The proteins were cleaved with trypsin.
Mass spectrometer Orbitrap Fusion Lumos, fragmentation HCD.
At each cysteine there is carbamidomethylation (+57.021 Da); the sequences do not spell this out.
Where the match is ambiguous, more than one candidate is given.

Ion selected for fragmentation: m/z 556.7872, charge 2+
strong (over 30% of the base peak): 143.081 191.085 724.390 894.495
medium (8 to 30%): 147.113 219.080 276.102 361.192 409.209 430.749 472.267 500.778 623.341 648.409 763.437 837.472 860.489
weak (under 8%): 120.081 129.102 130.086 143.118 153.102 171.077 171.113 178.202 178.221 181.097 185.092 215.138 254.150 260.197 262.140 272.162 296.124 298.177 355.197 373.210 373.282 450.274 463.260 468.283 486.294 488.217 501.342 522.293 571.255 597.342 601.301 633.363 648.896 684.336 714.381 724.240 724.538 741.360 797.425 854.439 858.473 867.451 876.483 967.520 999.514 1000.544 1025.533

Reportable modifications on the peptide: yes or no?
No, none.

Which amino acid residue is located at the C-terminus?
Lysine (K)

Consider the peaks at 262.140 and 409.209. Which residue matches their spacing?
A residue mass of 147.068, that of phenylalanine (F), matches the observed gap of 147.069.

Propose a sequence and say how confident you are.
#1 SMGITTLFDK (confident)

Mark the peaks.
{"imm F": 120.081, "y1-H2O": 129.102, "y1-NH3": 130.086, "internal GI-CO": 143.118, "y1": 147.113, "internal GI": 171.113, "a2": 191.085, "internal IT": 215.138, "b2": 219.080, "internal GIT-H2O": 254.150, "y2": 262.140, "internal GIT": 272.162, "b3": 276.102, "internal GITT": 373.210, "y3": 409.209, "y4": 522.293, "y5": 623.341, "y6": 724.390, "y7": 837.472, "y8-H2O": 876.483, "y8": 894.495, "y9": 1025.533}

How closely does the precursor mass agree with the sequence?
Theoretical m/z 556.7864; mass error +1.3 ppm.